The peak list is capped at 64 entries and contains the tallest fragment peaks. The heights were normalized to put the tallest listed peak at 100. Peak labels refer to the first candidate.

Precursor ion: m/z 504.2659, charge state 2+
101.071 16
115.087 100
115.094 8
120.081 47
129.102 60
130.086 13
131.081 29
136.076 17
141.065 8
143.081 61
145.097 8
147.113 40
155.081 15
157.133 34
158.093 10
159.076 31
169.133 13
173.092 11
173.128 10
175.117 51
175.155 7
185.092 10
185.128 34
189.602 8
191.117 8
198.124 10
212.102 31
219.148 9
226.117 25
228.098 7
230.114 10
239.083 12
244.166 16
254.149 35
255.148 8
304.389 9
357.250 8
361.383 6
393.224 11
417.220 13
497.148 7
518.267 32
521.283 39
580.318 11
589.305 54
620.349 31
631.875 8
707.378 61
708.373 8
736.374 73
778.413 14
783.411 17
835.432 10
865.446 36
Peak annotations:
- 101.071: imm Q
- 115.087: a2
- 120.081: imm F
- 143.081: b2
- 158.093: y1-NH3
- 175.117: y1
- 212.102: b3-H2O
- 230.114: b3
- 393.224: y3
- 521.283: y4
- 620.349: y5
- 707.378: y6
- 778.413: y7
- 865.446: y8
Possible peptides:
- AASASVQFAR 99%
PTMs: none
Formula: C43H70N14O14
Calculated monoisotopic mass: 1006.5196 Da
Precursor error: -2.3 ppm

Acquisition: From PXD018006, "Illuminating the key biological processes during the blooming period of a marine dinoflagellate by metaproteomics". The sample was taken from Prorocentrum donghaiense. Sample conditions: material: cells (field phytoplankton); setting: coastal sea, dinoflagellate bloom area; extract: tryptic peptides, high-pH reversed-phase fraction. Protease used: trypsin. MS/MS on Q Exactive HF, fragmentation by HCD.